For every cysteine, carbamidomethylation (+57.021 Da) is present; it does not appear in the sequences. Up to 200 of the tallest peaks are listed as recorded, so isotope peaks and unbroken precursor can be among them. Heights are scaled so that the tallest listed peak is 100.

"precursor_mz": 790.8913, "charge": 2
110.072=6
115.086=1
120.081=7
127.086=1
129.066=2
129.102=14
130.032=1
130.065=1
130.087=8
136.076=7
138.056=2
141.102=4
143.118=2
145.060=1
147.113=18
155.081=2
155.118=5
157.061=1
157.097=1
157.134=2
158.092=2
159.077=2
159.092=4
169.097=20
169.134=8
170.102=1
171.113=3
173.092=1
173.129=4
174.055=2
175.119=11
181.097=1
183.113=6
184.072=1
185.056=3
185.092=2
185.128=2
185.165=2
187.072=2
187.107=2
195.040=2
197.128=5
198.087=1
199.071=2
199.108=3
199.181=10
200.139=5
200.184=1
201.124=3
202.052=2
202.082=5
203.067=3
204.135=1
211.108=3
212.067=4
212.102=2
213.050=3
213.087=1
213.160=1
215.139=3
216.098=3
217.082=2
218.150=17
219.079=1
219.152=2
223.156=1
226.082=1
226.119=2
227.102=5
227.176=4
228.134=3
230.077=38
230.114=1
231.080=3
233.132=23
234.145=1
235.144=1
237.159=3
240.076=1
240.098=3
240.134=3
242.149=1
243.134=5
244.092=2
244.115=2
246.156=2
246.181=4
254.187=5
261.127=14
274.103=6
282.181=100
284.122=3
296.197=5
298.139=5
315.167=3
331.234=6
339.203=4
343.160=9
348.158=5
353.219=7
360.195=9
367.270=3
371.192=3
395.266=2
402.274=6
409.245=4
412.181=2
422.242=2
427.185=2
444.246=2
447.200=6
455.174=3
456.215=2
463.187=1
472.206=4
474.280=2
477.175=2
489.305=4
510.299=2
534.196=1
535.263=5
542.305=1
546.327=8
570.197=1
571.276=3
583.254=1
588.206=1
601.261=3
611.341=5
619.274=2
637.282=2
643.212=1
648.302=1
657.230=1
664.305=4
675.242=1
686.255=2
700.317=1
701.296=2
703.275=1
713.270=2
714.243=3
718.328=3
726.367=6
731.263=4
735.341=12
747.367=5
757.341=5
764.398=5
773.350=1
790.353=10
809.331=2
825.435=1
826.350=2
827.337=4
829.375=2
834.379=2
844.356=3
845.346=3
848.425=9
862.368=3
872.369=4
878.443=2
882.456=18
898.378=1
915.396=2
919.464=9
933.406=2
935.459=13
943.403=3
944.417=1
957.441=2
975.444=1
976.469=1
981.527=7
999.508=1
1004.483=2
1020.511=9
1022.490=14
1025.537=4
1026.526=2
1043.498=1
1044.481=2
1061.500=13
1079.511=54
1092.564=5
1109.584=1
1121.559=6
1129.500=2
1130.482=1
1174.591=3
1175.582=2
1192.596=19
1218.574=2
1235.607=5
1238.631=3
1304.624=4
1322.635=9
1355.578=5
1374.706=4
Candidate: DNLEQVGVDTTYVK 0.99
Mods: none | Chemical formula: C68H109N17O26 | Precursor mass error: -3.1 ppm | Observed mass: 1579.768 Da | Order not shown by the fragments: D1-N2
Ion assignments: 129.10 (y1-18) | 130.09 (y1-17) | 136.08 (imm. Y) | 147.11 (y1) | 202.08 (a2) | 212.07 (b2-18) | 213.05 (b2-17) | 230.08 (b2) | 231.08 (b2 iso1) | 246.18 (y2) | 315.17 (a3) | 343.16 (b3) | 409.25 (y3) | 455.17 (b4-17) | 472.21 (b4) | 611.34 (y5) | 726.37 (y6) | 825.44 (y7) | 882.46 (y8) | 981.53 (y9) | 1092.56 (y10-17) | 1109.58 (y10) | 1238.63 (y11)

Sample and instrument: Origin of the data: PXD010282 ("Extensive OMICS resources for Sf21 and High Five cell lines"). Organisms in this study: Spodoptera frugiperda and Trichoplusia ni. Sample conditions: strain: Sf21; material: cells; extract: tryptic peptides, high pH reversed-phase prefractionated; method: MaxQuant Andromeda peak list, HCD FTMS. Protein digestion was performed with trypsin. Charge deconvolution was applied to those fragments whose charge was readable.